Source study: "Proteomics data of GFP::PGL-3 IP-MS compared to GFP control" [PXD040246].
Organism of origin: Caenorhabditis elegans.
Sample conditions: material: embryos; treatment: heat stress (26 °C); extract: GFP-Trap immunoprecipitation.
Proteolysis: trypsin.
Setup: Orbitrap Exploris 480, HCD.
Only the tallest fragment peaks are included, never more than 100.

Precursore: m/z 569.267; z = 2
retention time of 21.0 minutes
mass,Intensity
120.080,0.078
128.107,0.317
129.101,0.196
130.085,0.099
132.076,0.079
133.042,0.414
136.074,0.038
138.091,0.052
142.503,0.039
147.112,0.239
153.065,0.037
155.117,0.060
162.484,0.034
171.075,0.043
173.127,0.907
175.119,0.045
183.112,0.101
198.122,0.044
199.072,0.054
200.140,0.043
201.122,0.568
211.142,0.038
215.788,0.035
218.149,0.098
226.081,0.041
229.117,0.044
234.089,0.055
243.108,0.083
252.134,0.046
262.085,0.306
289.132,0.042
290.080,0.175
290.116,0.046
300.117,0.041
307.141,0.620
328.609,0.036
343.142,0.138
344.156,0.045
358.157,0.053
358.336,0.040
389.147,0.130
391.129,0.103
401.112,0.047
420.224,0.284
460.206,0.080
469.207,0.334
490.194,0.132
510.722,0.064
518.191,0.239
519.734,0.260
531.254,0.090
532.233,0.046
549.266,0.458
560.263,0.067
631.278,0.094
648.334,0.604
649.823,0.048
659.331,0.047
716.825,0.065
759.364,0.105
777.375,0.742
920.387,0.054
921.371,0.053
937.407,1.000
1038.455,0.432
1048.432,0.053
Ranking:
* VTC[Carbamidomethyl]EVEIC[Carbamidomethyl]K (0.99)
Mods: carbamidomethylation on C3 and carbamidomethylation on C8
Chemical formula: C46H80N12O17S2
Calculated monoisotopic mass: 1136.5206 Da
Explained intensity: 83%
Cleavages seen: 8 of 8
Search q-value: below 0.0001
From protein: NOmpA Homolog (Drosophila nompA: no mechanoreceptor potential A) (noah-1, Q8T3B7)
Location: 917-925
Species: Caenorhabditis elegans
Measured neutral mass: 1136.519 Da
Marked peaks: y1-H2O (129.101), y1-NH3 (130.085), immonium C(cam) (133.042), y1 (147.112), a2 (173.127), b2-H2O (183.112), b2 (201.122), int(EV) (229.117), int(TC[Carbamidomethyl]-CO) (234.089), int(TC[Carbamidomethyl]) (262.085), y2-H2O (289.132), int(C[Carbamidomethyl]E) (290.080), y2-NH3 (290.116), y2 (307.141), b3-H2O (343.142), int(EVE) (358.157), int(C[Carbamidomethyl]EV) (389.147), int(TC[Carbamidomethyl]E) (391.129), y3 (420.224), y7-H2O^2+ (460.206), y7^2+ (469.207), b4 (490.194), y8-H2O^2+ (510.722), int(C[Carbamidomethyl]EVE) (518.191), y8^2+ (519.734), y4-H2O (531.254), y4 (549.266), prec-H2O^2+ (560.263), y5 (648.334), y6-H2O (759.364), y6 (777.375), y7-NH3 (920.387), y7 (937.407), y8 (1038.455)